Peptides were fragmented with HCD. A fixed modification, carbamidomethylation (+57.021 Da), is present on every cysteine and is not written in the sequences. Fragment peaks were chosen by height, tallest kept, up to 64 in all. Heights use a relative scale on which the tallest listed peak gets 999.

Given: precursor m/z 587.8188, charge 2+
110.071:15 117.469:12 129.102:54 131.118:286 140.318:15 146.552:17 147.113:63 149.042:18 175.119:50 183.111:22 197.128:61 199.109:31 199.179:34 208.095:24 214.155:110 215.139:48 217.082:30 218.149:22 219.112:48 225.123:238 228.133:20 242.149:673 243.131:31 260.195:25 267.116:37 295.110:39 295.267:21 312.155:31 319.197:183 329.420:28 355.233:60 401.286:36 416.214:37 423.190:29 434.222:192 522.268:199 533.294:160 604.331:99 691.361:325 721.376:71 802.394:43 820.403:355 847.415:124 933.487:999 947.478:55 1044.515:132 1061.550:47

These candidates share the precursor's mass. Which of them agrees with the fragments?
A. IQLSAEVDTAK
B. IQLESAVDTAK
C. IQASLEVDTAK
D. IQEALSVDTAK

IQLESAVDTAK, option B.

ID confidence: 99%
Explained peaks: y1 +K 147.113, y2 +A 218.149, y3 +T 319.197, y4 +D 434.222, y5 +V 533.294, y6 +A 604.331, y7 +S 691.361, y8 +E 820.403, y9 +L 933.487, y10 +Q 1061.550, b2 +IQ 242.149, b3 +L 355.233, y1-H2O 129.102, y4-H2O 416.214, y8-H2O 802.394, y10-NH3 1044.515, y10-H2O²⁺ 522.268, b2-NH3 225.123, a2 214.155, internal-ES 217.082